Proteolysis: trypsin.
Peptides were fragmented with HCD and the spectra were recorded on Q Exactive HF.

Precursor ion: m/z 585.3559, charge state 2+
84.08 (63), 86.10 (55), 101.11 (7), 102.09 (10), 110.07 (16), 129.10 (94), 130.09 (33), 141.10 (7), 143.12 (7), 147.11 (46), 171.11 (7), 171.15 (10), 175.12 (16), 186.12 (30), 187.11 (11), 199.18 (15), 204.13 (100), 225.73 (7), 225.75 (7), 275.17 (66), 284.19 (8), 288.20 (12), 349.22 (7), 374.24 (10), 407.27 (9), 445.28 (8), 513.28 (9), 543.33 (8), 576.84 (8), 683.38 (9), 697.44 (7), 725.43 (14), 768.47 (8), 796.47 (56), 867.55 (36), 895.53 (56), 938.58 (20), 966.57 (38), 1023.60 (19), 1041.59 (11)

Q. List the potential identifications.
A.
1. LGADRVIAVAGK, probability 99%

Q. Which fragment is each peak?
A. 147.11 = y1 | 204.13 = y2 | 275.17 = y3 | 374.24 = y4 | 445.28 = y5 | 407.27 = y8²⁺ | 171.11 = b2 | 513.28 = b5 | 725.43 = b7 | 796.47 = b8 | 895.53 = b9 | 966.57 = b10 | 1023.60 = b11 | 129.10 = y1-H2O | 130.09 = y1-NH3 | 186.12 = y2-H2O | 187.11 = y2-NH3 | 143.12 = a2 | 697.44 = a7 | 768.47 = a8 | 867.55 = a9 | 938.58 = a10 | 576.84 = prec-NH3²⁺ | 84.08 = imm(K-NH3) | 86.10 = imm(L/I) | 101.11 = imm(K)